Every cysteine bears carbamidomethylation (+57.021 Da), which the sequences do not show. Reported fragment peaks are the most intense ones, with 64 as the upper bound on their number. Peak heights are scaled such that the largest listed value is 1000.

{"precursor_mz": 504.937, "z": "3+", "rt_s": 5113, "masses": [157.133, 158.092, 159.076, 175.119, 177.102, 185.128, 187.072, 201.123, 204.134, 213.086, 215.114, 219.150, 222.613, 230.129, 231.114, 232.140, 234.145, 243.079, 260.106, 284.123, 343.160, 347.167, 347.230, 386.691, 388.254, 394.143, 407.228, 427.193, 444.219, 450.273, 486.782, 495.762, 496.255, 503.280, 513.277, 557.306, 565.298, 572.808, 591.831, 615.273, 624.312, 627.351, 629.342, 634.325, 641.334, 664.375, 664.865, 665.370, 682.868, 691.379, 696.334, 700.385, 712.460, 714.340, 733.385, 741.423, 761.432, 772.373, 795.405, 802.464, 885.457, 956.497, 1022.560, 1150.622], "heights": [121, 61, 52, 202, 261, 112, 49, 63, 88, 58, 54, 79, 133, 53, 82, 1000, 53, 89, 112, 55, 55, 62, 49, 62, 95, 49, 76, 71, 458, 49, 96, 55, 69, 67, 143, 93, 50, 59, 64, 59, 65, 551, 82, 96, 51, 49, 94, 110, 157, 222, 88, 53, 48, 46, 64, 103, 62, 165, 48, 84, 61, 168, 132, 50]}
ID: MQAGRLDIALPDGR (confident)
Mods: none
Molecular formula: C63H109N21O20S
Calculated monoisotopic mass: 1511.7878 Da
Cleavages seen: 10 of 13
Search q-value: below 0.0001
Peak identities: 232.140: y2, 627.351: y12^2, 444.219: y4, 691.379: y13^2, 175.119: y1, 956.497: b9, 772.373: b7, 682.868: y13-17^2, 222.613: y4^2, 157.133: internal IA-28, 185.128: internal IA, 260.106: b2, 741.423: y7, 557.306: y5, 243.079: b2-17, 427.193: y4-17, 591.831: y11^2, 347.167: y3, 386.691: b7^2, 158.092: y1-17, 885.457: b8, 213.086: internal PD, 215.114: y2-17, 641.334: b12^2
Probable co-eluting peptide: AKDGDQVVMDFVGK, 3+, precursor 503.59. Ions: 204.134: y2, 450.273: y4, 565.298: y5, 615.273: b6, 696.334: y6, 714.340: b7, 795.405: y7

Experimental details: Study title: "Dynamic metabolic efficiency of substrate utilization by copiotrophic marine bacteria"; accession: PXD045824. Species listed for the study: Alteromonas macleodii and Ruegeria pomeroyi DSS-3. Experimental condition: strain: DSS-3; material: cells; medium: acetate. The enzyme used for digestion was trypsin. Source instrument: Orbitrap Fusion.